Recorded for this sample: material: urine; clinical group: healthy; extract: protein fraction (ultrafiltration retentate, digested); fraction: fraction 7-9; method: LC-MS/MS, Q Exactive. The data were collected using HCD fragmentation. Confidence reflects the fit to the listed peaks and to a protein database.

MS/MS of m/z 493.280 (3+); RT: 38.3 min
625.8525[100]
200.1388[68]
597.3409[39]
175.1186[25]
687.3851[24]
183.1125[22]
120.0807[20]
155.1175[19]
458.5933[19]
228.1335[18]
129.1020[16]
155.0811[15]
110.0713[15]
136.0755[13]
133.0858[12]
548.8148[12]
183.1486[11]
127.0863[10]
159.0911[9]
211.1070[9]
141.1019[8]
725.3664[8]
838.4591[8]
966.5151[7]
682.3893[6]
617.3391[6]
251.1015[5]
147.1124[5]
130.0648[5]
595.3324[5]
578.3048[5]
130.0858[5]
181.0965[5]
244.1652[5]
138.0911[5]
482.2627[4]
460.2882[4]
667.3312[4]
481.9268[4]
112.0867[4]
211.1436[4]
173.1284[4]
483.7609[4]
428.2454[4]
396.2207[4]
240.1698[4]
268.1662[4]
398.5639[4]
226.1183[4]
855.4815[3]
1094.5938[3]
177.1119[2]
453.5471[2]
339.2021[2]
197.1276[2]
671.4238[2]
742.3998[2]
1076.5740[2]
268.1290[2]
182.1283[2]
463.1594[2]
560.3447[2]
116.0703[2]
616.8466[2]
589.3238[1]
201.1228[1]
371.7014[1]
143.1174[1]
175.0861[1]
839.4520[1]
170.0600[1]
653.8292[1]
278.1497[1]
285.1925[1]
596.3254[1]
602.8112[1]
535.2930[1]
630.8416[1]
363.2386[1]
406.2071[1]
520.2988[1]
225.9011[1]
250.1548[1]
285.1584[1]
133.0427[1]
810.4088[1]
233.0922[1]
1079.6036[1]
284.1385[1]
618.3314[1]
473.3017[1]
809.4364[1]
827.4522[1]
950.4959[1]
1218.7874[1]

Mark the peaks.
{"175.1186": "y1", "595.3324": "y4", "742.3998": "y5", "371.7014": "y5++", "855.4815": "y6", "428.2454": "y6++", "548.8148": "y8++", "597.3409": "y9++", "398.5639": "y9+++", "625.8525": "y10++", "682.3893": "y11++", "228.1335": "b2", "285.1584": "b3", "578.3048": "y4-NH3", "725.3664": "y5-NH3", "838.4591": "y6-NH3", "966.5151": "y7-NH3", "483.7609": "y7-NH3++", "1079.6036": "y8-NH3", "616.8466": "y10-H2O++", "617.3391": "y10-NH3++", "211.1070": "b2-NH3", "268.1290": "b3-NH3", "200.1388": "a2", "127.0863": "int(GP-CO)", "155.0811": "int(GP)", "183.1486": "int(PI-CO)", "211.1436": "int(PI)", "268.1662": "int(LGP)", "339.2021": "int(PIQ)", "396.2207": "int(GPIQ)", "112.0867": "immonium R-NH3", "120.0807": "immonium F", "136.0755": "immonium Y"}

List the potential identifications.
NLGPIQLFYTRR
Confidence: secure
Other contenders: -